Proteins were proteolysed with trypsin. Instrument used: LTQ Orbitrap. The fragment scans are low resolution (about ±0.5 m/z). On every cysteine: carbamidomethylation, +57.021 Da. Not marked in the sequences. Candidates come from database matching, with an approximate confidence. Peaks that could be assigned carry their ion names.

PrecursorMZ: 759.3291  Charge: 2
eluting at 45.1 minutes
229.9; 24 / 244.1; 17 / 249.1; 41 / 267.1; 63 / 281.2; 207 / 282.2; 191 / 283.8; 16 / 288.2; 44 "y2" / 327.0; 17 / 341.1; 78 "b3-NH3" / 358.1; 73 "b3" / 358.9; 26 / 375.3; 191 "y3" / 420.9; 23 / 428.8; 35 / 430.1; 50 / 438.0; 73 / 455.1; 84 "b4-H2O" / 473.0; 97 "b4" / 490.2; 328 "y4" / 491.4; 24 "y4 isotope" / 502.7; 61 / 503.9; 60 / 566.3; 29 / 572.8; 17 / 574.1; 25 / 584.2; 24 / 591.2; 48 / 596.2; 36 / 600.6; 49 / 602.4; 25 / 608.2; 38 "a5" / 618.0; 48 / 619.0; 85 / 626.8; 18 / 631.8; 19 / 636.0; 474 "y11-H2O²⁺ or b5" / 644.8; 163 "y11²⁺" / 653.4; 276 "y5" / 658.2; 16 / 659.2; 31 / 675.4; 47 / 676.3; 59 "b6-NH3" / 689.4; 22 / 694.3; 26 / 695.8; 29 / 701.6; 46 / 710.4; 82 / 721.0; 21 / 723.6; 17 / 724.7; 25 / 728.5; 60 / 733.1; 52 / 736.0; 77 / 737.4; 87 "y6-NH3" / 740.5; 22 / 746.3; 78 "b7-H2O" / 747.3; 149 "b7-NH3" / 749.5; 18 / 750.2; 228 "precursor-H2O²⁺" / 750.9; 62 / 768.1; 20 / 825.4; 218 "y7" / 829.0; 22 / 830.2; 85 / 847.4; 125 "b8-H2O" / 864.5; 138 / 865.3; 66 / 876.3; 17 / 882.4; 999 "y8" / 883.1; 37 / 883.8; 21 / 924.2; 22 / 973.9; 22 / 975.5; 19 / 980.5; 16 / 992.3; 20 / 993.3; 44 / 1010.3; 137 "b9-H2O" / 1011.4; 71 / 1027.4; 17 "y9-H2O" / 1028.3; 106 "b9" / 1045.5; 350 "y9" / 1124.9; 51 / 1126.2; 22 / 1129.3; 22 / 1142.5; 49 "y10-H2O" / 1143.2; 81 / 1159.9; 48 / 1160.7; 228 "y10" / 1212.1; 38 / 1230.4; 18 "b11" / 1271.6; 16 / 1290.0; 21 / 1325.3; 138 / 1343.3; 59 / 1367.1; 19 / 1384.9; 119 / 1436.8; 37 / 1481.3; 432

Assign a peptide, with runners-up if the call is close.
1. DNQDYGATYDSIR (99%)

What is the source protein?
Uncharacterized protein (AVEN_51538_1, A0A8X6TCS2), residues 758 to 770.

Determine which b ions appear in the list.
b3, b4, b9 and b11.

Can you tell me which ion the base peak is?
The m/z 882.4 peak is y8, meaning the last 8 residues (GATYDSIR), charge 1+.